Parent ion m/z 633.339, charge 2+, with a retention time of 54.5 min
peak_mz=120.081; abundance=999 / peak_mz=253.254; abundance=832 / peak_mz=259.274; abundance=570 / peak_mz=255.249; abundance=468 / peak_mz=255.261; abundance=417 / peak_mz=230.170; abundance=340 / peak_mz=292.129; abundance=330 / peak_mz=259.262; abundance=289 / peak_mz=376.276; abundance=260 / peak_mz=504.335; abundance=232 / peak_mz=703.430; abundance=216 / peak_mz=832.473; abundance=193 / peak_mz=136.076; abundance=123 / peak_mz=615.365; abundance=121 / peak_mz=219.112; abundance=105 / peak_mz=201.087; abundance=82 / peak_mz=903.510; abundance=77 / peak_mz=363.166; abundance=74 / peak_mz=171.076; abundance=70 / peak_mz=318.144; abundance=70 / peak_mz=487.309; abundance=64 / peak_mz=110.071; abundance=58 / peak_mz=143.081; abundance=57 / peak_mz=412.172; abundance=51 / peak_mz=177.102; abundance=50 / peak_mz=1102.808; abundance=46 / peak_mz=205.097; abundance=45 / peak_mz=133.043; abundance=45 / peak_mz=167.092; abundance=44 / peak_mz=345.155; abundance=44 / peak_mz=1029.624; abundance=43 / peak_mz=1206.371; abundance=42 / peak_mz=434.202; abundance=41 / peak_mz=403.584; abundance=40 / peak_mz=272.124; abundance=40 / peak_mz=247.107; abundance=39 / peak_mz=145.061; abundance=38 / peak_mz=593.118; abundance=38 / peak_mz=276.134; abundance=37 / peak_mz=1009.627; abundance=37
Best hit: SGFAAEAQQK(tmt) (confidence 0.99)
Modified residues: a TMT 6/10/11-plex tag on K10 | Elemental formula: C52[13C]4H89N14[15N]O18 | Calculated monoisotopic mass: 1264.6615 Da | Bonds covered: 7 of 9 | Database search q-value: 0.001 | Source protein: Transgelin (MGAL_10B074503, A0A8B6CWL2) | Location: 8-17 | Species: Mytilus galloprovincialis | Measured neutral mass: 1264.663 Da | Order taken from the database: S1-G2, A7-Q8
Explained peaks: y1 = 376.276, y2 = 504.335, y4 = 703.430, y5 = 832.473, y6 = 903.510, b2 = 145.061, b3 = 292.129, b4 = 363.166, b5 = 434.202, y2-NH3 = 487.309, y3-NH3 = 615.365, b4-H2O = 345.155, int(AAE) = 272.124, int(GFA) = 276.134, imm(F) = 120.081, cleaved tag = 230.170

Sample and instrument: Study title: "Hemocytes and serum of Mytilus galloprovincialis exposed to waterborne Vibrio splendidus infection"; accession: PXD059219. Species of origin: Mytilus galloprovincialis. Hemolymph pools centrifuged into hemocytes and serum; urea/thiourea/CHAPS lysis, acetone precipitation, TCEP/IAA, trypsin digestion; TMT-10plex labelling (5 control, 5 infected), high-pH reversed-phase fractionation into 8 fractions; nanoLC-MS/MS on LTQ-Orbitrap Elite. Sample conditions: run type: fraction series; material: hemocytes; tmt mix: 5 control and 5 Vibrio splendidus infected pools; fraction: high pH fraction 3. The sample was digested using trypsin. The instrument used was LTQ Orbitrap Elite.